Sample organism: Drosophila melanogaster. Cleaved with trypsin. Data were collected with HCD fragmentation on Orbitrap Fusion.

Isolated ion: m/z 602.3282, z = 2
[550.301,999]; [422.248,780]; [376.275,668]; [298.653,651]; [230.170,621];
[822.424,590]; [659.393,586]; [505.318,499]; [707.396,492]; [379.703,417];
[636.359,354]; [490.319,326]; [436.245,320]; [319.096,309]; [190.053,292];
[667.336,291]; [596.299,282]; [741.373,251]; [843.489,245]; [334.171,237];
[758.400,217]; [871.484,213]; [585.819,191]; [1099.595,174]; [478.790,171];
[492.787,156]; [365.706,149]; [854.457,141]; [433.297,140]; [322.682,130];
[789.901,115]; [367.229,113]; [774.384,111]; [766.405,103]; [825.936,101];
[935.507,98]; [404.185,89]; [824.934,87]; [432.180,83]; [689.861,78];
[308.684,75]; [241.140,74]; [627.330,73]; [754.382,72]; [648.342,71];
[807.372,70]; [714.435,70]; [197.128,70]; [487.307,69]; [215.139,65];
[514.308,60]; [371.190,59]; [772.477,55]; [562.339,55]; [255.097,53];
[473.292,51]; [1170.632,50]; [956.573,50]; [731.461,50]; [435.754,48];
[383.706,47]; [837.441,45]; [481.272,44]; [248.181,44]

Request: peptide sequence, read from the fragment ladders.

For precursor m/z 602.3282 and charge 2+: neutral mass 1202.642 Da.

For the y series, read from the C-terminus and start from water plus a proton (19.018):
y1 376.275: +357.257 = K(+229.16)
y2 433.297: +57.022 = G
y3 562.339: +129.042 = E
y4 659.393: +97.054 = P
y5 772.477: +113.084 = L/I
Difference between MH+ and the last y ion: 431.17 = unidentified residues

b ions read from the N-terminal end; the starting point is a proton (1.007):
b1 190.053: +189.046 = M(+15.99) with the terminal +42.01
b2 319.096: +129.043 = E
b3 432.180: +113.084 = L/I

The spectrum matches (+42.01)-M(+15.99)EIIPEGK(+229.16), whose calculated mass is 1202.642 Da. Telling L from I takes more than these masses.

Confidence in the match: 99%
Fragment assignments: 190.05 [b1]; 230.17 [cleaved tag]; 255.10 [b2-CH4SO]; 319.10 [b2]; 376.28 [y1]; 404.19 [a3]; 432.18 [b3]; 433.30 [y2]; 562.34 [y3]; 659.39 [y4]; 772.48 [y5]
Apparently also in the isolation window: (+229.16)-REENLIDAMEK(+229.16), charge 3, m/z 602.66; its peaks: 505.32 [y2]; 636.36 [y3]; 707.40 [y4]; 758.40 [b4]; 822.42 [y5]; 871.48 [b5]; 935.51 [y6]; 1099.60 [b7]; 1170.63 [b8]